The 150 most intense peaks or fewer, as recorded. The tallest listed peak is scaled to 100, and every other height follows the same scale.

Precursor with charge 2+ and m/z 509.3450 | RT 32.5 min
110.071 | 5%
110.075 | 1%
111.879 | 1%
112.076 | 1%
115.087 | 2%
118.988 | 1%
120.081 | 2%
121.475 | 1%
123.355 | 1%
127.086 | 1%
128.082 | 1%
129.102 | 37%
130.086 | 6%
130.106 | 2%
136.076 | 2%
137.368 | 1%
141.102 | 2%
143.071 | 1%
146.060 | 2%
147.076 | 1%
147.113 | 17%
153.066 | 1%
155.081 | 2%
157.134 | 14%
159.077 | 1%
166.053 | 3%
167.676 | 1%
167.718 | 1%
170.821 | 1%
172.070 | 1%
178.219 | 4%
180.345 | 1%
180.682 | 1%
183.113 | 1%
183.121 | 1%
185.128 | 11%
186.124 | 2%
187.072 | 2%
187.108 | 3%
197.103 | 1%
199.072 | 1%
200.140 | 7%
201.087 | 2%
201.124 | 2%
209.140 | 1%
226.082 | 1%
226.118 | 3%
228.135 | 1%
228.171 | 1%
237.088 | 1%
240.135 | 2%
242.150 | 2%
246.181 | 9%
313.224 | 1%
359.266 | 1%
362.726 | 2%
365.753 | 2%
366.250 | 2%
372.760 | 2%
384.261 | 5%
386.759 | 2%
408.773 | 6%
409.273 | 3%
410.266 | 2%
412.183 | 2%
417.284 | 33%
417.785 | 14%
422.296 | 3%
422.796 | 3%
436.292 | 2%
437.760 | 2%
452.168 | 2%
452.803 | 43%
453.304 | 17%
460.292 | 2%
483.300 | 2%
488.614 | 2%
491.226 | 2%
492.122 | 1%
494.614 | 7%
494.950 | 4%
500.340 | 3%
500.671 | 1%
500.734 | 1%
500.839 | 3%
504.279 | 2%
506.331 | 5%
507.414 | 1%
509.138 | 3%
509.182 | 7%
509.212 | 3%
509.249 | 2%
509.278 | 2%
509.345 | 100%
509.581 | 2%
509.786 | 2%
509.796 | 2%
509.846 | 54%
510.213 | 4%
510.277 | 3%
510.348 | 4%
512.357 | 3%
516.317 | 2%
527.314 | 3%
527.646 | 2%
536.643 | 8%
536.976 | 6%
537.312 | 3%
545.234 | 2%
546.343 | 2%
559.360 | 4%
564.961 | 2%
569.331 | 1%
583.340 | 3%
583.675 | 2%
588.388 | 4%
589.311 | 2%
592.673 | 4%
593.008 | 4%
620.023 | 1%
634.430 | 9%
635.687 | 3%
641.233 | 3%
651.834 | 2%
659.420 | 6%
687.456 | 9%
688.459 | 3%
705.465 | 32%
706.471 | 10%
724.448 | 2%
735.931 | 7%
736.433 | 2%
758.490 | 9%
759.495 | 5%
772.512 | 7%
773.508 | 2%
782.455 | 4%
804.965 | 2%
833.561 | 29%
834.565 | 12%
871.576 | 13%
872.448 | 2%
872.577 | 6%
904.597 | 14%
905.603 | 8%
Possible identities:
1) IAKAKFIVK (confident, 99%)
PTMs: none | Calculated monoisotopic mass: 1016.6746 Da | Mass error: +0.8 ppm | Cleavages seen: 8 of 8 | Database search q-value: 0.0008 | Organism: Homo sapiens | Measured neutral mass: 1016.675 Da | Residues the ladder does not order: none
Fragment assignments: imm F = 120.081, y1-H2O = 129.102, y1-NH3 = 130.086, y1-H2O iso1 = 130.106, y1 = 147.113, a2 = 157.134, b2 = 185.128, AK internal = 200.140, y2-H2O = 228.171, y2 = 246.181, b3 = 313.224, y3 = 359.266, b4-H2O = 366.250, b4 = 384.261, b7²⁺ = 386.759, y7-NH3²⁺ = 408.773, y7-NH3²⁺ iso1 = 409.273, y7²⁺ = 417.284, y7²⁺ iso1 = 417.785, b8²⁺ = 436.292, y8²⁺ = 452.803, y8²⁺ iso1 = 453.304, AKFI internal = 460.292, prec-H2O²⁺ = 500.340, prec-H2O²⁺ iso1 = 500.839, y4 = 506.331, prec²⁺ = 509.345, b5 = 512.357, y5 = 634.430, b6 = 659.420, y6 = 705.465, y6 iso1 = 706.471, b7 = 772.512, y7 = 833.561, y7 iso1 = 834.565, b8 = 871.576, b8 iso1 = 872.577, y8 = 904.597, y8 iso1 = 905.603

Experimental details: The analysed material came from Homo sapiens. Sample conditions: extract: HLA-I bound peptides (immunoprecipitation). Sample preparation did not include digestion with a protease. The mass spectrometer used was Orbitrap Fusion Lumos, with HCD as the fragmentation method.